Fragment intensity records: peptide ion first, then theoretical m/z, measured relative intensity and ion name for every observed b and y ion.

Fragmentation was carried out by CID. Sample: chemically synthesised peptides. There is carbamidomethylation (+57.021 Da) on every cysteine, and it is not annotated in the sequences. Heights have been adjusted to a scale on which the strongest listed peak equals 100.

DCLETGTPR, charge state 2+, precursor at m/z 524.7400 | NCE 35
175.119:3 y1+
272.172:73 y2+
276.065:62 b2+
373.219:27 y3+
387.211:2 y7++
389.149:37 b3+
430.241:57 y4+
467.227:8 y8++
518.192:35 b4+
531.289:62 y5+
619.239:35 b5+
660.331:98 y6+
676.261:19 b6+
773.415:100 y7+
777.308:49 b7+

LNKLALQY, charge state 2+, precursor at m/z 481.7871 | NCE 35
182.081:57 y1+
228.134:15 b2+
310.140:24 y2+
327.221:2 b6++
356.229:12 b3+
368.224:9 y6++
391.250:47 b7++
423.224:36 y3+
469.313:14 b4+
494.261:9 y4+
540.350:42 b5+
607.345:16 y5+
653.434:41 b6+
735.440:35 y6+
781.493:100 b7+
849.483:12 y7+

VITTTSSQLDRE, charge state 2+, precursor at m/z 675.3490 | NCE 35
213.160:12 b2+
304.162:20 y2+
314.207:11 b3+
374.185:2 y6++
415.255:7 b4+
417.701:1 y7++
419.188:38 y3+
468.225:2 y8++
516.303:14 b5+
518.749:4 y9++
532.273:38 y4+
569.273:65 y10++
601.822:72 b11++
603.335:13 b6+
625.815:11 y11++
660.331:16 y5+
690.367:3 b7+
747.363:53 y6+
818.425:19 b8+
834.395:81 y7+
931.509:20 b9+
935.443:42 y8+
1036.491:35 y9+
1046.536:20 b10+
1137.538:100 y10+
1202.638:8 b11+

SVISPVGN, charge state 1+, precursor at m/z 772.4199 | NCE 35
289.151:2 y3+
386.203:100 y4+
387.224:5 b4+
473.235:66 y5+
484.277:4 b5+
583.345:21 b6+
586.320:26 y6+
640.366:25 b7+

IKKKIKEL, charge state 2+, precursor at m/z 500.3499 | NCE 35
242.186:20 b2+
249.692:2 b4++
261.145:1 y2+
315.713:5 y5++
370.281:24 b3+
379.760:3 y6++
389.239:9 y3+
434.803:72 b7++
443.808:100 y7++
611.460:13 b5+
630.419:24 y5+
739.555:13 b6+
758.513:84 y6+
868.598:2 b7+
886.608:7 y7+